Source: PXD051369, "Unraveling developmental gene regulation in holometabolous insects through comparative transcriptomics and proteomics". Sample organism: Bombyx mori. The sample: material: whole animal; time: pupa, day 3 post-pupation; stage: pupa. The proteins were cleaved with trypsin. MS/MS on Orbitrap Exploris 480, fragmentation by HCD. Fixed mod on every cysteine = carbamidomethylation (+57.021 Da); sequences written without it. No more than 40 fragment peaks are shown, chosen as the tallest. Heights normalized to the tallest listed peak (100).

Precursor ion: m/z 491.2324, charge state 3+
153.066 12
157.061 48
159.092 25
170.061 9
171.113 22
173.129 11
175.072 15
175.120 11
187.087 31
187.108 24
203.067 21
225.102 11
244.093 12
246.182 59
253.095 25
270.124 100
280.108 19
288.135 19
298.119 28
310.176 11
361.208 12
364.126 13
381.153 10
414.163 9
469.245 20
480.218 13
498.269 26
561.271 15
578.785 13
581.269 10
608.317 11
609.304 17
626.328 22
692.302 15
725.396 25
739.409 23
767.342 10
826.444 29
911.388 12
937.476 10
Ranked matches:
#1 EWSDQTVQHDVK	99%
PTMs: none
Theoretical neutral mass: 1470.6739 Da
Bond coverage: 7 of 11
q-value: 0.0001
Observed mass: 1470.675 Da
Order not shown by the fragments: E1-W2, S3-Q5, V11-K12
Annotated peaks: y2 = 246.182, y3 = 361.208, y4 = 498.269, y5 = 626.328, y6 = 725.396, y7 = 826.444, y10^2+ = 578.785, y5-H2O = 608.317, y5-NH3 = 609.304, y8-NH3 = 937.476, y8-NH3^2+ = 469.245, b2-H2O = 298.119, a2 = 288.135, int QHD = 381.153, int VQHD = 480.218, Imm-W = 159.092